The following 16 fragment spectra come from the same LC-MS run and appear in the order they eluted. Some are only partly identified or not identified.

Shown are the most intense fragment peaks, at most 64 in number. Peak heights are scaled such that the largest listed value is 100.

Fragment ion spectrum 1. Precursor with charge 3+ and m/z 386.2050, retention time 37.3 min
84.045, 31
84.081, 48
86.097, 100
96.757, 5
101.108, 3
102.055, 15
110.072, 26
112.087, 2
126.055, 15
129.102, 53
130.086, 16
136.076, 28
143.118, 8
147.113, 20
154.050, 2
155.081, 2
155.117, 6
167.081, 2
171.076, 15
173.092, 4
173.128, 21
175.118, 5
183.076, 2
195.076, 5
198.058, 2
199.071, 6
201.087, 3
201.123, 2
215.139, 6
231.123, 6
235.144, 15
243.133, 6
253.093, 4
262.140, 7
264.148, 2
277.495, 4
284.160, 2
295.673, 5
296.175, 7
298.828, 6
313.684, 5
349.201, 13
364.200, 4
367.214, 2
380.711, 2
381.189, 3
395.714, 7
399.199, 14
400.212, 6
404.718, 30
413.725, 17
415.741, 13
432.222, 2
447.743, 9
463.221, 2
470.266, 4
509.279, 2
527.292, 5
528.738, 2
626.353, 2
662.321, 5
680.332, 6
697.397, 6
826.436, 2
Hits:
1) ESIEAVKHDK selected as M+1, almost certain, 99%
Ions assigned: {"imm(L/I)": 86.097, "y1-H2O+": 129.102, "imm(K-NH3)": 84.081, "imm(E-H2O)": 84.045, "y7-H2O++": 404.718, "imm(H)": 110.072, "internal SI-CO": 173.128, "y1+": 147.113, "y7++": 413.725, "y1-NH3+": 130.086, "a1+": 102.055, "y3+": 399.199, "y6++": 349.201, "b8++": 447.743, "y2+": 262.140, "internal IE": 243.133, "internal IE-CO": 215.139, "b2-H2O+": 199.071, "y6+": 697.397, "y5++": 313.684, "y4+": 527.292, "y8++": 470.266, "internal HD": 253.093, "internal EA-CO": 173.092, "imm(K)": 101.108, "y3-H2O+": 381.189, "internal EA": 201.087, "y4++": 264.148, "internal SI": 201.123, "y4-H2O+": 509.279, "y5+": 626.353, "internal EA-H2O": 183.076, "y7+": 826.436}

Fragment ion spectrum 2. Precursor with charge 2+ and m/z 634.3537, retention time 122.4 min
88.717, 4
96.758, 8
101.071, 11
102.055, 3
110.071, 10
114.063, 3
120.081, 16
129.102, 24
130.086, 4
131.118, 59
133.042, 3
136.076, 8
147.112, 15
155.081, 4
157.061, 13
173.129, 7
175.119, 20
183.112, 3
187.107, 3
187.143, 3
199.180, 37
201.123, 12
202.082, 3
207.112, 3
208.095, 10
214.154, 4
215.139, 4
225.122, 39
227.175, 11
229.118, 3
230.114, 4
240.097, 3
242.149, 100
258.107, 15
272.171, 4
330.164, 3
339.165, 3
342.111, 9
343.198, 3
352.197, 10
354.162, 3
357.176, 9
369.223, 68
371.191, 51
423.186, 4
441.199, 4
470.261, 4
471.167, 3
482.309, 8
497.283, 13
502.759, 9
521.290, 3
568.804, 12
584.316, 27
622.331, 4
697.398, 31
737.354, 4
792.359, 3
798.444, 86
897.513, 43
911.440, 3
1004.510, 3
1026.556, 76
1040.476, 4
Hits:
1) LQEVTLSQPPR, more likely than not, 75%
Ions assigned: {"b2+": 242.149, "y7+": 798.444, "y9+": 1026.556, "y3+": 369.223, "b3+": 371.191, "y8+": 897.513, "b2-NH3+": 225.122, "y6+": 697.398, "y5+": 584.316, "y1+": 175.119, "internal QE": 258.107, "y4+": 497.283, "internal VT": 201.123, "y10-H2O++": 568.804, "imm(Q)": 101.071, "y3-NH3+": 352.197, "internal QEV": 357.176, "internal VT-CO": 173.129, "a2+": 214.154, "y2+": 272.171, "internal TL": 215.139, "b4+": 470.261, "internal QE-CO": 230.114, "b3-NH3+": 354.162, "internal QEV-H2O": 339.165, "imm(E)": 102.055, "a3+": 343.198, "internal VT-H2O": 183.112, "internal TL-CO": 187.143, "internal EVT": 330.164, "internal QE-H2O": 240.097, "internal EV": 229.118}

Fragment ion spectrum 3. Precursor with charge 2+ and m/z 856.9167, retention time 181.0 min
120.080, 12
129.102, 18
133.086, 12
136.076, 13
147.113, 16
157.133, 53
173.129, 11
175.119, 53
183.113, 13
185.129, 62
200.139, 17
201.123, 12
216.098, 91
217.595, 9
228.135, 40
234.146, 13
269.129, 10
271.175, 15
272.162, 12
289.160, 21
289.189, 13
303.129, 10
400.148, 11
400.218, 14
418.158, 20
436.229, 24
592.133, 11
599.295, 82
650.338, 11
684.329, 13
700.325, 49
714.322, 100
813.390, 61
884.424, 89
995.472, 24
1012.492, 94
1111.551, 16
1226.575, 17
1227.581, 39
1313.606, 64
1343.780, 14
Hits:
1) LASQSDVQAVDYFNR, almost certain, 99%
Ions assigned: {"y5+": 714.322, "y8+": 1012.492, "internal SQ": 216.098, "y7+": 884.424, "y4+": 599.295, "y11+": 1313.606, "b2+": 185.129, "y6+": 813.390, "a2+": 157.133, "y1+": 175.119, "internal VQ": 228.135, "y8-NH3+": 995.472, "y3+": 436.229, "y2+": 289.160, "internal SQSD": 418.158, "y10+": 1226.575, "internal VQ-CO": 200.139, "y9+": 1111.551, "b4+": 400.218, "imm(Y)": 136.076, "b7-NH3+": 684.329, "imm(F)": 120.080, "b3+": 272.162, "internal SQS": 303.129}

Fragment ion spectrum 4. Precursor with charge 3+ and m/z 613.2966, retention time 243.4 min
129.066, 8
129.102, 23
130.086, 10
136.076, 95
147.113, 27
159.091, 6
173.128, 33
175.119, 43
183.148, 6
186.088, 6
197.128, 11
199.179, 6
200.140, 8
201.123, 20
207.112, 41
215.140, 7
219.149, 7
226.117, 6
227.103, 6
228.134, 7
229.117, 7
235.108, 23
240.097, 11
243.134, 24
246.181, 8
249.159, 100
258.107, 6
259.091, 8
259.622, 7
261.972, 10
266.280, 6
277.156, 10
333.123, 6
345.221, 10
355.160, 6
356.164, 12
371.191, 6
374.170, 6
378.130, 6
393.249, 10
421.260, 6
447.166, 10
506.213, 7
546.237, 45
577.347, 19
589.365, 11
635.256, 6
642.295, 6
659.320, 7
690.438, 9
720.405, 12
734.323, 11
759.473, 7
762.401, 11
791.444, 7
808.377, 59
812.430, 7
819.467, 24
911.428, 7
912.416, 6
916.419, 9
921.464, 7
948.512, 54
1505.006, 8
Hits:
1) M[+15.9949]GQNVLEQLGQDDFVK selected as M+1, almost certain, 99%
Ions assigned: {"y7+": 808.377, "b5+": 546.237, "y1+": 147.113, "y1-H2O+": 129.102, "y3++": 197.128, "y1-NH3+": 130.086, "y3+": 393.249, "b4+": 447.166, "b8+": 916.419, "y2+": 246.181, "b6+": 659.320, "y8+": 921.464, "internal LEQ": 371.191, "b6-NH3+": 642.295, "b3+": 333.123, "internal DDF": 378.130}

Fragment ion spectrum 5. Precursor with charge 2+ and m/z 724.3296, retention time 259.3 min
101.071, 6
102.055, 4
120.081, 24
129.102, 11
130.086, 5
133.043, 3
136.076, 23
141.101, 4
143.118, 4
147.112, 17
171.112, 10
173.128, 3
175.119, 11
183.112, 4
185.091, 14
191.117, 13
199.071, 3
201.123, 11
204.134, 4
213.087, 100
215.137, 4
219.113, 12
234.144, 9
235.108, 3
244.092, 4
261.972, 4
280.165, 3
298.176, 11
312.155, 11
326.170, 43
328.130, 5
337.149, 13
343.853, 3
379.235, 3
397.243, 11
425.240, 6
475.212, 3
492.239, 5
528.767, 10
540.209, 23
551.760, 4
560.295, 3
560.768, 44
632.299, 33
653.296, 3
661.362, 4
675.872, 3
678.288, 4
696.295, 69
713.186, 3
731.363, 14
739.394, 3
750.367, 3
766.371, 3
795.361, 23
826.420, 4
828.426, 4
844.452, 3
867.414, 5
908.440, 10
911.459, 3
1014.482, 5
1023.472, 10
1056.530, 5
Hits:
1) C[+39.9949]LAPDLVGM[+15.9949]GNSSK, more likely than not, 70%
Ions assigned: {"y7+": 696.295, "y11++": 560.768, "internal PDL": 326.170, "y7-CH4SO+": 632.299, "y8+": 795.361, "b5+": 540.209, "y1+": 147.112, "y8-CH4SO+": 731.363, "y1-H2O+": 129.102, "y9+": 908.440, "y11-CH4SO++": 528.767, "y10+": 1023.472, "y2+": 234.144, "internal PDLV": 425.240, "y5+": 492.239, "y11-CH4SO+": 1056.530, "y1-NH3+": 130.086, "b3+": 328.130, "y11-H2O++": 551.760, "y7-H2O+": 678.288, "b6+": 653.296, "y9-CH4SO+": 844.452, "y5-NH3+": 475.212}

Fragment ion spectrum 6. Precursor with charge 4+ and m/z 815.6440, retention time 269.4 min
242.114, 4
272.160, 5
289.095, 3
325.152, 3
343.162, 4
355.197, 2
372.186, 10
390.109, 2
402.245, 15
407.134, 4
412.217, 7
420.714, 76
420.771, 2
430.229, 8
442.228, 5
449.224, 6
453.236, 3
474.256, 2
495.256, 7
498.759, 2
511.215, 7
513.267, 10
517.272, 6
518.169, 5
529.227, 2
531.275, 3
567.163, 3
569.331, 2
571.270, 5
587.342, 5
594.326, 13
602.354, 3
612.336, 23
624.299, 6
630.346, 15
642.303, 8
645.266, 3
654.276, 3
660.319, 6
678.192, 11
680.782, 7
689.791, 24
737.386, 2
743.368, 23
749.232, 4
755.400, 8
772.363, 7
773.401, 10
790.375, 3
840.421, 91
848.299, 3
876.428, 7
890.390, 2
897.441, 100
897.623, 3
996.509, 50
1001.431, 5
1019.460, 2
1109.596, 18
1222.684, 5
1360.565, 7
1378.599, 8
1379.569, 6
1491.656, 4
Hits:
1) VATGTTVC[+57.0215]N[+0.9840]GGC[+57.0215]QAIADTGTTLIVGPPEDVQR, highly likely, 90%
Ions assigned: {"y8+": 897.441, "y7+": 840.421, "y7++": 420.714, "y9+": 996.509, "y6+": 743.368, "b7-H2O+": 612.336, "y10+": 1109.596, "y3+": 402.245, "b7+": 630.346, "y6++": 372.186, "b6-H2O+": 513.267, "b5+": 430.229, "b8-H2O+": 772.363, "b14-H2O+": 1360.565, "b5-H2O+": 412.217, "y4+": 517.272, "y8++": 449.224, "b3+": 272.160, "b11-H2O+": 1001.431, "y11+": 1222.684, "b15+": 1491.656, "internal DVQ": 343.162, "b6+": 531.275, "b8+": 790.375, "internal C[+57.0215]Q": 289.095, "a7+": 602.354, "internal C[+57.0215]N[+0.9840]GG": 390.109, "y9++": 498.759}

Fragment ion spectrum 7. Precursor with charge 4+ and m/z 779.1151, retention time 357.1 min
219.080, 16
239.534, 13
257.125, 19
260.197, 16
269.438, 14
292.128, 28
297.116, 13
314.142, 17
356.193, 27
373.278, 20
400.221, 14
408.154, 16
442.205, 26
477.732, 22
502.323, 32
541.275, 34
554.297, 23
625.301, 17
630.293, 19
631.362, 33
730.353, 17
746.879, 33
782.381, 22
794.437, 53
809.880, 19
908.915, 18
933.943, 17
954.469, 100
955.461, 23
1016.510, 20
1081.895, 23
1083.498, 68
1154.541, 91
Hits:
1) ANQQVTSASSDEAKAEAQAAAEC[+57.0215]YEEIIK selected as M+1, highly likely, 90%
Ions assigned: {"y7+": 954.469, "y9+": 1154.541, "y8+": 1083.498, "y6+": 794.437, "b5+": 541.275, "y5+": 631.362, "y4+": 502.323, "internal QQV": 356.193, "b4+": 442.205, "y7++": 477.732, "b8-H2O+": 782.381, "y3+": 373.278, "internal QQ": 257.125, "b18++": 908.915, "b3+": 314.142, "b6-NH3+": 625.301, "y2+": 260.197, "internal EAKA": 400.221, "b3-NH3+": 297.116}

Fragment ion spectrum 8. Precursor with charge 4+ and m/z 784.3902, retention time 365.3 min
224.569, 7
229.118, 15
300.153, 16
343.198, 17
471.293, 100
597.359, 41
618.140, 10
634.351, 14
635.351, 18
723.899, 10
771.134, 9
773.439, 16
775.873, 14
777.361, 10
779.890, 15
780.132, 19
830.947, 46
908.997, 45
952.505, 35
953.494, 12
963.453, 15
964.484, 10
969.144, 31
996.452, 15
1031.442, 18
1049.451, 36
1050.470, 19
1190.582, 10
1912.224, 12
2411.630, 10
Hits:
1) EVAIDHEEGSYSGVDVDKVDLNKYPGLGK selected as M+1, highly likely, 90%
Ions assigned: {"y5+": 471.293, "y15++": 830.947, "y17++": 908.997, "b10-H2O+": 1049.451, "y18++": 952.505, "y27+++": 969.144, "y18+++": 635.351, "internal VDK": 343.198, "y14++": 773.439, "b3+": 300.153, "parent-NH3++++": 779.890, "b2+": 229.118, "y6+": 634.351, "y13++": 723.899}

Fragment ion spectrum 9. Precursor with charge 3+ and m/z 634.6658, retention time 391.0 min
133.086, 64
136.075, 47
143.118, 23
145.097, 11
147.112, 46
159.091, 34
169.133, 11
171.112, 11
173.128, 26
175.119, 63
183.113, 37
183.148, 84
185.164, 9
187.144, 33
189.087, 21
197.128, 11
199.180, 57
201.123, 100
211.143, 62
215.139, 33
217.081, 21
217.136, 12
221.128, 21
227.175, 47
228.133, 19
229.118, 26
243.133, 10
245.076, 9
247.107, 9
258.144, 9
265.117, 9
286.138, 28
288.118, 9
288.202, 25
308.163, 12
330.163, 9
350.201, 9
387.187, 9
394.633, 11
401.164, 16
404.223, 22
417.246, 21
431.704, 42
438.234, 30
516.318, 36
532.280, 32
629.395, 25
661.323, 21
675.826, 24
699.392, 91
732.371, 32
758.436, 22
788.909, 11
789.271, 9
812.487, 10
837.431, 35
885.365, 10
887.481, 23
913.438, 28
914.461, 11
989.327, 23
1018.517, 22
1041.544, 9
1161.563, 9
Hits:
1) ILVGEDITFTC[+57.0215]TIYQK selected as M+1, about even, 50%
Ions assigned: {"a2+": 199.180, "imm(Y)": 136.075, "b2+": 227.175, "y1+": 147.112, "y3+": 438.234, "y7+": 913.438, "y2-NH3+": 258.144, "y9+": 1161.563}

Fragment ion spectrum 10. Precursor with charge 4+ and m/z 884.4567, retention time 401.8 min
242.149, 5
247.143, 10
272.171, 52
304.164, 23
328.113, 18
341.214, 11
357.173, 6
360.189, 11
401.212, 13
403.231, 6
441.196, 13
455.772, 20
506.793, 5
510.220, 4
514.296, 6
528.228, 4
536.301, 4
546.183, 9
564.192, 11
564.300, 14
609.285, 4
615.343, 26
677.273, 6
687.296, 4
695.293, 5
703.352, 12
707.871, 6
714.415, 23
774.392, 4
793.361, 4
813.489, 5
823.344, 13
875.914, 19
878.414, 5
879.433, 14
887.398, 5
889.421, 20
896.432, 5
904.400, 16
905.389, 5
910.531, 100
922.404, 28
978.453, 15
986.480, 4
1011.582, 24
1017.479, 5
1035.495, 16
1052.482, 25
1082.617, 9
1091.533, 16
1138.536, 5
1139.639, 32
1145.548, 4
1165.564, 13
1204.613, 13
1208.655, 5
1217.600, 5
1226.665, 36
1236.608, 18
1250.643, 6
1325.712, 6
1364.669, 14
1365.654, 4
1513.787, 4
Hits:
1) ESDSYIQVLPVYPDDLSVTSVSGATPVVTLEPR selected as M+1, highly likely, 90%
Ions assigned: {"y8+": 910.531, "y2+": 272.171, "y12+": 1226.665, "y11+": 1139.639, "b8+": 922.404, "y5+": 615.343, "y9+": 1011.582, "y6+": 714.415, "y8++": 455.772, "internal PDD": 328.113, "b9+": 1035.495, "b8-H2O+": 904.400, "b7+": 823.344, "internal PDDL": 441.196, "y3+": 401.212, "internal IQV": 341.214, "internal PVY": 360.189, "b5-H2O+": 564.192, "y10+": 1082.617, "y4+": 514.296, "b6-H2O+": 677.273, "b6+": 695.293, "y12-H2O+": 1208.655, "internal IQ": 242.149, "b9-H2O+": 1017.479, "b8-NH3+": 905.389, "y7+": 813.489, "internal PVYPDD": 687.296, "internal PDDLS": 528.228}

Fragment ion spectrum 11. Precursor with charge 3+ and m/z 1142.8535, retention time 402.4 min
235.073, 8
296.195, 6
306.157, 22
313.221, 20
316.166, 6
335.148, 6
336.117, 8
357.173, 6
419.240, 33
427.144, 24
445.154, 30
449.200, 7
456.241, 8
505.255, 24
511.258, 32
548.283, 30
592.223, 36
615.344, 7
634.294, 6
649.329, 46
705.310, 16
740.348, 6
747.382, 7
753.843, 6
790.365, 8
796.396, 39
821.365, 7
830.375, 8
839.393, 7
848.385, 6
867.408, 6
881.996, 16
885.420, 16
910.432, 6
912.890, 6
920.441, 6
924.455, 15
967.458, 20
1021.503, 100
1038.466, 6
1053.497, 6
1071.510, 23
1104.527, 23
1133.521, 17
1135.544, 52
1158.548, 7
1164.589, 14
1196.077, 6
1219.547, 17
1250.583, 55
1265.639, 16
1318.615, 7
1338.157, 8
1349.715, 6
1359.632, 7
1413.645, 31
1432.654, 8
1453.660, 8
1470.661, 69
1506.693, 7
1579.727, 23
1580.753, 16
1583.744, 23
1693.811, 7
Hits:
1) VGAIDADKDWSSNFTSM[+15.9949]LGYDNPQFTELMR selected as M+2, almost certain, 99%
Ions assigned: {"y8+": 1021.503, "y12+": 1470.661, "y10+": 1250.583, "y9+": 1135.544, "y5+": 649.329, "y6+": 796.396, "y3+": 419.240, "y8++": 511.258, "y11+": 1413.645, "y4+": 548.283, "b10+": 1071.510, "y13+": 1583.744, "y2+": 306.157, "b9+": 885.420, "y7+": 924.455, "y12-NH3+": 1453.660, "internal SM[+15.9949]": 235.073, "b5+": 456.241, "internal GYD": 336.117, "internal LGYD": 449.200, "b14+": 1506.693, "b13+": 1359.632, "b11+": 1158.548, "b9-H2O+": 867.408, "internal GAID": 357.173, "y5-H2O++": 316.166, "b14++": 753.843, "b17-NH3++": 912.890, "b10-H2O+": 1053.497}

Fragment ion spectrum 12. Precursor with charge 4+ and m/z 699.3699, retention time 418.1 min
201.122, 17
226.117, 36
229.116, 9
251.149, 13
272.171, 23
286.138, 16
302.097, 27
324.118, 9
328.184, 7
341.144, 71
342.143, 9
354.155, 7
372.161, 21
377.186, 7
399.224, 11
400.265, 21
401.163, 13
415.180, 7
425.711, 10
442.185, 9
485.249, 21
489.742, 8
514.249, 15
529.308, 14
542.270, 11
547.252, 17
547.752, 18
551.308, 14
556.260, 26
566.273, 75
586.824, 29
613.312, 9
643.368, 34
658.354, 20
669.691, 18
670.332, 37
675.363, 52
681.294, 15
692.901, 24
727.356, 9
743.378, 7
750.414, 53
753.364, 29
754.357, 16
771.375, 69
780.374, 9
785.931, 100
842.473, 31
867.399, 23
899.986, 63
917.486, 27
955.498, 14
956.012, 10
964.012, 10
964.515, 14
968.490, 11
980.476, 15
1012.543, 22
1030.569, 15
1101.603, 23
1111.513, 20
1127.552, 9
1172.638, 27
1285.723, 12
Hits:
1) FSHLGQTPQDIADVIAALMKEEKPR, more likely than not, 75%
Ions assigned: {"y14++": 785.931, "internal PQD": 341.144, "b7+": 771.375, "y16++": 899.986, "y13++": 750.414, "y18+++": 675.363, "b6+": 670.332, "internal PQ": 226.117, "y11++": 643.368, "y15++": 842.473, "y10++": 586.824, "b7-H2O+": 753.364, "y10+": 1172.638, "y7+": 917.486, "b10++": 556.260, "y12++": 692.901, "y9+": 1101.603, "y2+": 272.171, "y18++": 1012.543, "y3+": 400.265, "b4+": 485.249, "y5+": 658.354, "b10+": 1111.513, "b10-NH3++": 547.752, "b10-H2O++": 547.252, "internal DI-CO": 201.122, "internal ADV": 286.138, "y8+": 1030.569, "y4+": 529.308, "y9++": 551.308, "y17-NH3++": 955.498, "y17++ 13C": 964.515, "internal HL": 251.149, "y11+": 1285.723, "b5+": 542.270, "internal IADV": 399.224, "y17++": 964.012, "b8-H2O++": 425.711, "internal DI": 229.116, "b9-H2O++": 489.742, "b7-H2O++": 377.186, "b3-H2O+": 354.155, "internal DVI": 328.184, "a7+": 743.378, "internal DIAD": 415.180}

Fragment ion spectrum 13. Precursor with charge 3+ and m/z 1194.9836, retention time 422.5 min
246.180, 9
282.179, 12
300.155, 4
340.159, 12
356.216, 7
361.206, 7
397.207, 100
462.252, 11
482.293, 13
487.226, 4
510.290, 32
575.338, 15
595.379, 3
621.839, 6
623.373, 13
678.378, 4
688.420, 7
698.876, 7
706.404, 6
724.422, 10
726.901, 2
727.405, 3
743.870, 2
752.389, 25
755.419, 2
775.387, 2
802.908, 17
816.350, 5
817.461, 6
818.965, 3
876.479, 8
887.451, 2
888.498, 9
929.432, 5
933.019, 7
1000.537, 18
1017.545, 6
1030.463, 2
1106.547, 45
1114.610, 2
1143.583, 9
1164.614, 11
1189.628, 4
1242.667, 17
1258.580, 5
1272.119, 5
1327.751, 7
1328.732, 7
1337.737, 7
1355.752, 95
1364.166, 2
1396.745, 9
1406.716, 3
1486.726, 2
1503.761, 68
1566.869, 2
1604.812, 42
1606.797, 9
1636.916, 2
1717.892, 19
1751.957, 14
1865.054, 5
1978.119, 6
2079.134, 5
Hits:
1) ELLPIYREEVIPLADIITPNQFEAEILTDVK selected as M+1, almost certain, 99%
Ions assigned: {"internal PLAD": 397.207, "b11+": 1355.752, "y13+": 1503.761, "y14+": 1604.812, "internal PLADI": 510.290, "y13++": 752.389, "y15+": 1717.892, "b10+": 1242.667, "y14++": 802.908, "y5+": 575.338, "b15+": 1751.957, "internal PLADII": 623.373, "internal PLA": 282.179, "internal PNQ": 340.159, "y4+": 462.252, "y10+": 1164.614, "y8+": 888.498, "y2+": 246.180, "b15++": 876.479, "b11-H2O+": 1337.737, "a11+": 1327.751, "b3+": 356.216, "y3+": 361.206, "y6+": 688.420, "b16++": 933.019, "b10++": 621.839, "b17+": 1978.119, "y9+": 1017.545, "y7+": 817.461, "b16+": 1865.054, "b11++": 678.378, "internal PNQF": 487.226, "internal LAD": 300.155, "b14++": 818.965, "y12+": 1406.716, "b12++ 13C": 727.405, "y13-NH3+": 1486.726, "y13-NH3++": 743.870, "b12++": 726.901, "b14+": 1636.916}

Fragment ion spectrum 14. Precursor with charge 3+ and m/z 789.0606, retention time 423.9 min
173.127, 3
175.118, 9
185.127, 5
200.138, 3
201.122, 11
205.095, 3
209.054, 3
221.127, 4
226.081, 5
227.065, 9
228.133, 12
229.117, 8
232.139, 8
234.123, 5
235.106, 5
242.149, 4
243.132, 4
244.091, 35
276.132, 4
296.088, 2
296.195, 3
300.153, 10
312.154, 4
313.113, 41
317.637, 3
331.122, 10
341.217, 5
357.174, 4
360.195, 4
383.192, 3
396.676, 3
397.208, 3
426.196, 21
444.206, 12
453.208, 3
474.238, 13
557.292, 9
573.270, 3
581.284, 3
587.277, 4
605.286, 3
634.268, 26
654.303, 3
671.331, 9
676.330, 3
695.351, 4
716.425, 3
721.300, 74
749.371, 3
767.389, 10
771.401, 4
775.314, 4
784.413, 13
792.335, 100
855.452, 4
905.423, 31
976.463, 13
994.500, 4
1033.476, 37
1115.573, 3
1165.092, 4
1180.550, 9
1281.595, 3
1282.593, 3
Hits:
1) DQSILNIALDTFGAIASC[+57.0215]NQGR selected as M+1, almost certain, 99%
Ions assigned: {"y7+": 792.335, "y6+": 721.300, "b3-H2O+": 313.113, "y10+": 1033.476, "b2+": 244.091, "y8+": 905.423, "y5+": 634.268, "b4-H2O+": 426.196, "b7+": 784.413, "y9+": 976.463, "y4+": 474.238, "internal LN": 228.133, "b4+": 444.206, "internal SI": 201.122, "b3+": 331.122, "b7-NH3+": 767.389, "internal ALD": 300.153, "y1+": 175.118, "y11+": 1180.550, "b2-NH3+": 227.065, "b6+": 671.331, "b5+": 557.292, "y2+": 232.139, "internal LD": 229.117, "internal IA": 185.127, "b2-H2O+": 226.081, "internal ILN": 341.217, "internal FGA": 276.132, "y3+": 360.195, "y7-NH3+": 775.314, "internal GAI": 242.149, "b8+": 855.452, "y12+ 13C": 1282.593, "internal LN-CO": 200.138, "internal SI-CO": 173.127, "y5++": 317.637, "internal FG": 205.095, "b6-NH3+": 654.303, "y12+": 1281.595, "y7++": 396.676, "y8++": 453.208}

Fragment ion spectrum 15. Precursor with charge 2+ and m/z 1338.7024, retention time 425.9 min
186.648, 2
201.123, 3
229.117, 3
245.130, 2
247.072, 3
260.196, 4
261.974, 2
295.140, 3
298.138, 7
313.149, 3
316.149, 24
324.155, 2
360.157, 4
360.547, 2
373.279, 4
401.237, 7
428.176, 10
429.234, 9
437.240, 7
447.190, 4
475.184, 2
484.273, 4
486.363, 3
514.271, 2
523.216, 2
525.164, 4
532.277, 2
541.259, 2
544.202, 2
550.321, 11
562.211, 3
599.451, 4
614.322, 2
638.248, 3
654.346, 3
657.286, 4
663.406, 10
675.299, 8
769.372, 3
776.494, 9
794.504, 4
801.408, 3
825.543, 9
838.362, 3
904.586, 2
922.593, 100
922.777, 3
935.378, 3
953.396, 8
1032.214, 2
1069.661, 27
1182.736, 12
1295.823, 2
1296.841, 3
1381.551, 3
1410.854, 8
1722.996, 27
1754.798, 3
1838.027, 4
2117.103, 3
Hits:
1) LSDLMDYDPSQDIIFPPELLLLK selected as M+1, almost certain, 99%
Ions assigned: {"y8+": 922.593, "y9+": 1069.661, "y15+": 1722.996, "b3+": 316.149, "y10+": 1182.736, "internal PPELL": 550.321, "internal PPELLL": 663.406, "internal DPSQ": 428.176, "y7+": 825.543, "b4+": 429.234, "b6+": 675.299, "b8+": 953.396, "y12+": 1410.854, "b3-H2O+": 298.138, "a4+": 401.237, "internal PPEL": 437.240, "y2+": 260.196, "b6-H2O+": 657.286, "internal DLM": 360.157, "internal SDLM": 447.190, "internal MDYD": 525.164, "y16+": 1838.027, "y5+": 599.451, "y3+": 373.279, "y4+": 486.363, "internal PSQDII": 654.346, "b7+": 838.362, "internal PSQ-H2O": 295.140, "b8-H2O+": 935.378, "internal PSQ": 313.149, "internal MD": 247.072, "b2+": 201.123, "internal DL": 229.117, "internal PSQDI": 541.259, "y8-H2O+": 904.586, "internal DLMD": 475.184, "y11+": 1295.823, "internal PPE": 324.155, "internal LM": 245.130, "internal LMDY": 523.216}

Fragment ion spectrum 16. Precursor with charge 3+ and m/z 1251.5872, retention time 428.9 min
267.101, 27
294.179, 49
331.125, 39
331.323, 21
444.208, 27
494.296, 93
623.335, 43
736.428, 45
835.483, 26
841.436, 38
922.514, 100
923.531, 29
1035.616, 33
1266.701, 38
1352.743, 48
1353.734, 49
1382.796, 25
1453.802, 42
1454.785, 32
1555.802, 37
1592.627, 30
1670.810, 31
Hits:
1) GSDAIGAGLVVNDWC[+57.0215]AFC[+57.0215]GMDTTSTELSVIESIFK selected as M+2, highly likely, 85%
Ions assigned: {"y8+": 922.514, "y4+": 494.296, "y2+": 294.179, "y12+": 1352.743, "y6+": 736.428, "y5+": 623.335, "y13+": 1453.802, "b4+": 331.125, "b10+": 841.436, "y9+": 1035.616, "b5+": 444.208, "y7+": 835.483}

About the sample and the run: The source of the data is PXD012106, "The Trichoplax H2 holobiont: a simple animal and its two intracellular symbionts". Taxon: Trichoplax sp. H2. Experimental condition: material: whole animals. The enzyme used for digestion was trypsin. Fragmentation: HCD; instrument: Q Exactive.